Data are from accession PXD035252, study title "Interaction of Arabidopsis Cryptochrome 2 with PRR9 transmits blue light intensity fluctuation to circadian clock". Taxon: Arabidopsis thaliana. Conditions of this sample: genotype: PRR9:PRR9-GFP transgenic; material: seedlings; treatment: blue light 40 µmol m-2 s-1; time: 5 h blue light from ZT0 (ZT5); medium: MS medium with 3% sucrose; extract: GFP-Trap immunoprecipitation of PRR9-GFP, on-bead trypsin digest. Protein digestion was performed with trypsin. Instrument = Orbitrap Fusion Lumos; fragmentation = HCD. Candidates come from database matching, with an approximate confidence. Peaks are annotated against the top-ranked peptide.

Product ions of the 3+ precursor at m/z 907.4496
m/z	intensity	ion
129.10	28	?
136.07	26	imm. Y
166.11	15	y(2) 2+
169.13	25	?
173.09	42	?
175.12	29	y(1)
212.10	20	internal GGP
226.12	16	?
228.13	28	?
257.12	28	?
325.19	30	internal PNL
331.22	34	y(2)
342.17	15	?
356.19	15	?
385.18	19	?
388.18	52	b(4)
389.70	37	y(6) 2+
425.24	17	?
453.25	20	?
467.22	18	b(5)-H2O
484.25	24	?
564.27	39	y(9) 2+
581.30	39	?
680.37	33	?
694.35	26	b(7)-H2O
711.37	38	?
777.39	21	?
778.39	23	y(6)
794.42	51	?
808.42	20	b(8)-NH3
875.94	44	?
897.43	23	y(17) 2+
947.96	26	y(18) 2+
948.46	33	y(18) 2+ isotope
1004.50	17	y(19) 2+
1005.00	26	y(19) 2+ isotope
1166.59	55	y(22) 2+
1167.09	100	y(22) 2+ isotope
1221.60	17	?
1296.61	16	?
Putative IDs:
- KGSDPNLLTGAIVGGPDAYDNFADRR selected as M+1, probability 55%
- KGSDPN(+0.98)LLTGAIVGGPDAYDNFADRR, probability 30%
Deamidation and a 13C precursor both add about 1 Da.
Observed mass: 2719.327 Da (M+1 peak)